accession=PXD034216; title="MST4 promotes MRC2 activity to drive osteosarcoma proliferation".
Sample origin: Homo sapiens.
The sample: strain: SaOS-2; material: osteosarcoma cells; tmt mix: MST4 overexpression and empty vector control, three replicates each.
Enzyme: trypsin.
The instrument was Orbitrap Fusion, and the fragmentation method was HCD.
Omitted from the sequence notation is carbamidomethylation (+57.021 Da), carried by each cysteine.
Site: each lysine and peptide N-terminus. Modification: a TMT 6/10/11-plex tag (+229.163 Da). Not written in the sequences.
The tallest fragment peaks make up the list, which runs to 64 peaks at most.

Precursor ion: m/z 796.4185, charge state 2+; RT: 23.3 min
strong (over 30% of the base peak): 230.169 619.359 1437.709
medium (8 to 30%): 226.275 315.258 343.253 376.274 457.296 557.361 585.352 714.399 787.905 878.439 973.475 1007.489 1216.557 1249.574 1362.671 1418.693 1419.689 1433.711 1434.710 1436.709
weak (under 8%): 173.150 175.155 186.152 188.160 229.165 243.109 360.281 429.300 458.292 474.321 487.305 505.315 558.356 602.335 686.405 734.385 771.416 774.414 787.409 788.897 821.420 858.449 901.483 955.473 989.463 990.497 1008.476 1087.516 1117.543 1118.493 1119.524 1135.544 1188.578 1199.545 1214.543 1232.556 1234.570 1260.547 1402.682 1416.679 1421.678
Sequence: LNQEGSDNEK, probability 99%
Calculated monoisotopic mass: 1590.8255 Da; Intensity explained: 65%; Bond coverage: 9 of 9; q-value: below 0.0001; Protein match: Protein Hook homolog 3 (HOOK3, Q86VS8); Measured neutral mass: 1590.822 Da; Residues whose order the peaks leave open: none
Fragment assignments: whole tag at 230.169, int(NQ) at 243.109, a1 at 315.258, b1 at 343.253, y1 at 376.274, a2 at 429.300, b2 at 457.296, y2-H2O at 487.305, y2 at 505.315, a3 at 557.361, b3 at 585.352, y3-NH3 at 602.335, y3 at 619.359, a4 at 686.405, b4 at 714.399, y4 at 734.385, b5 at 771.416, prec-H2O++ at 787.409, prec-NH3++ at 787.905, y5 at 821.420, b6 at 858.449, y6 at 878.439, b7-H2O at 955.473, b7 at 973.475, y7-H2O at 989.463, y7 at 1007.489, b8 at 1087.516, y8 at 1135.544, b9-NH3 at 1199.545, b9 at 1216.557, y9-NH3 at 1232.556, y9 at 1249.574